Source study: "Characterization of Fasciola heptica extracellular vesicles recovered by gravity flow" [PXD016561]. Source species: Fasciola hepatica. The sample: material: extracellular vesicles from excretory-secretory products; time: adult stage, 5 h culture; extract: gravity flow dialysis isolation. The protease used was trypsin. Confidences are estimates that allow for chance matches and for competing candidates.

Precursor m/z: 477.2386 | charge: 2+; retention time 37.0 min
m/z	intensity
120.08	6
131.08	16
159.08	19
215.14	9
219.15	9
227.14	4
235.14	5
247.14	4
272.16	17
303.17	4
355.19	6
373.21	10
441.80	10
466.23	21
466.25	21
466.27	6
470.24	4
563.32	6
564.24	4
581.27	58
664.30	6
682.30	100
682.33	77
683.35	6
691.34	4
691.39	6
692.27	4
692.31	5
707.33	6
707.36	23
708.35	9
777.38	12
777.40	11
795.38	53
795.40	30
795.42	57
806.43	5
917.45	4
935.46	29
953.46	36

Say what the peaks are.
y2 (303.17), y3 (466.25), y4 (581.27), y5 (682.30), y6 (795.40), b2 (159.08), b3 (272.16), b4 (373.21), y4-17 (564.24), y5-18 (664.30), y6-18 (777.38), a2 (131.08), parent (953.46), internal LT (215.14)

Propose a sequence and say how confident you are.
SALTDYQR
Confidence: very strong, 99%

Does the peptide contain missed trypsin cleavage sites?
Missed cleavages: none.

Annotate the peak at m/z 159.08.
The ion b2 accounts for m/z 159.08: the first 2 residues (SA), charge 1+.

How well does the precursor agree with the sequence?
m/z (calc) = 477.2380; error = +1.3 ppm.